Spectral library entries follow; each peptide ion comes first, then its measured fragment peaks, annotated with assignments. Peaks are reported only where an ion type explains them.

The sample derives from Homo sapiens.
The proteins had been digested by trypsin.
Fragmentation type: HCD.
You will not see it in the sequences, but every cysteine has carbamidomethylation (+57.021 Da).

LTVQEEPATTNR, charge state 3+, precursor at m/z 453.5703
141.103 6 int. PA-CO
169.098 8 int. PA
173.129 5 int. TV-CO
175.120 4 y1
187.145 17 a2
197.129 11 b2-H2O
201.125 8 int. TV
215.140 27 b2
228.135 17 int. VQ
237.128 4 y4-H2O^2+
241.083 11 int. EE-H2O
246.133 8 y4^2+
258.110 10 int. QE
259.093 9 int. EE
289.164 8 y2
296.198 21 b3-H2O
321.173 37 y6-H2O^2+
329.183 6 int. TVQ
330.178 100 y6^2+
357.179 6 int. VQE
369.142 5 int. QEE-H2O
387.153 12 int. QEE
390.211 31 y3
442.273 11 b4
447.569 5 p-H2O^3+
447.898 5 p-NH3^3+
458.228 7 int. TVQE
486.222 7 int. VQEE
491.260 97 y4
514.249 9 y9-H2O^2+
544.291 5 y5-H2O
553.304 10 b5-H2O
562.297 36 y5
563.780 6 y10-H2O^2+
571.312 20 b5
641.339 23 y6-H2O
659.350 71 y6
682.342 17 b6-H2O
700.354 37 b6
899.426 5 y8-H2O
917.440 6 y8
Posterior probability: 99%